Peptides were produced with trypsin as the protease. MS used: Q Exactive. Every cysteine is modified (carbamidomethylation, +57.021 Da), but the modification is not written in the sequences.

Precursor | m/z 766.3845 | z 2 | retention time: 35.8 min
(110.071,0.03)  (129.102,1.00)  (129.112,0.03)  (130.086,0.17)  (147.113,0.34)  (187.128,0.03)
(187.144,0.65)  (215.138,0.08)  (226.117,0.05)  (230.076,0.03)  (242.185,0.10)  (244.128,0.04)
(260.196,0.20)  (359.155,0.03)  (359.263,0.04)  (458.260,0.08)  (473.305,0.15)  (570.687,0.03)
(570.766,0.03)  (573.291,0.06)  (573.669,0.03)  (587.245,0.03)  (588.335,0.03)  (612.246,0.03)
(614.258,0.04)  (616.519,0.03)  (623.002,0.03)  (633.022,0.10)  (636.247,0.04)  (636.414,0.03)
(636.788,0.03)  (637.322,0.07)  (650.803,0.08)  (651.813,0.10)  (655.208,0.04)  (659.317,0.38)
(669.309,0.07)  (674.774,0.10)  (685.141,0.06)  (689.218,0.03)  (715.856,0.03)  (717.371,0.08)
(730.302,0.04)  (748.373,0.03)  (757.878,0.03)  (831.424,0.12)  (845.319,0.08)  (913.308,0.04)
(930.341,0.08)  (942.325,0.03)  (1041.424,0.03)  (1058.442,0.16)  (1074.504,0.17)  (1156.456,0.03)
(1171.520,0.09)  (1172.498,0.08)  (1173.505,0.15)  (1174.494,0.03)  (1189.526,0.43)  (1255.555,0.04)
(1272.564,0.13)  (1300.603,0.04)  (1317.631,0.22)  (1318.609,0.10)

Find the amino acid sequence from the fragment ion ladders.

The precursor has m/z 766.3845 and charge 2+, which gives a neutral mass of 1530.754 Da.

From a start of water plus a proton (19.018), the y ions read from the C-terminal end:
y1 147.113: +128.095 = K
y2 260.196: +113.083 = L/I
y3 359.263: +99.067 = V
y4 473.305: +114.042 = N
y5 588.335: +115.030 = D
y6 717.371: +129.036 = E
y7 831.424: +114.053 = N
y9 1074.504: +243.080 = perhaps D + Q, or E + N (order unknown)
y10 1189.526: +115.022 = D
y11 1317.631: +128.105 = K
Delta (MH+ - last y): 214.13 = perhaps L/I + T (order unknown)

We read the b series from the N-terminus, starting from a proton (1.007):
b2 215.138: +214.131 = perhaps L/I + T (order unknown)
b4 458.260: +243.122 = perhaps D + K, or R + S (order unknown)
b5 573.291: +115.031 = D
b? 1173.505: +600.214 = a gap, not read here
b? 1272.564: +99.059 = V
The last b ion falls 241.19 short of MH+ minus water, which corresponds to perhaps K + L/I (order unknown)

The complement of y 831.424 lies 128.05 from b 573.291: Q

That gives (214.131 Da)KDDQNEDNVLK; these steps do not settle the rest. L stands for leucine or isoleucine, which have the same mass.

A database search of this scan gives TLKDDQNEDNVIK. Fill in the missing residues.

TL accounts for the 214.131 gap (calc. 214.132).
Total: 1530.753 Da calculated, 1530.754 Da from the precursor.

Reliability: 0.99
Peak annotations: 147.113 = y1; 260.196 = y2; 359.263 = y3; 473.305 = y4; 588.335 = y5; 717.371 = y6; 831.424 = y7; 1074.504 = y9; 1189.526 = y10; 1317.631 = y11; 659.317 = y11^2; 715.856 = y12^2; 215.138 = b2; 458.260 = b4; 573.291 = b5; 1173.505 = b10; 587.245 = b10^2; 1272.564 = b11; 636.788 = b11^2; 129.102 = y1-H2O; 130.086 = y1-NH3; 242.185 = y2-H2O; 1171.520 = y10-H2O; 1172.498 = y10-NH3; 1300.603 = y11-NH3; 650.803 = y11-NH3^2; 1156.456 = b10-NH3; 1255.555 = b11-NH3; 187.144 = a2; 757.878 = precursor-NH3^2; 230.076 = int(DN); 244.128 = int(KD); 359.155 = int(KDD)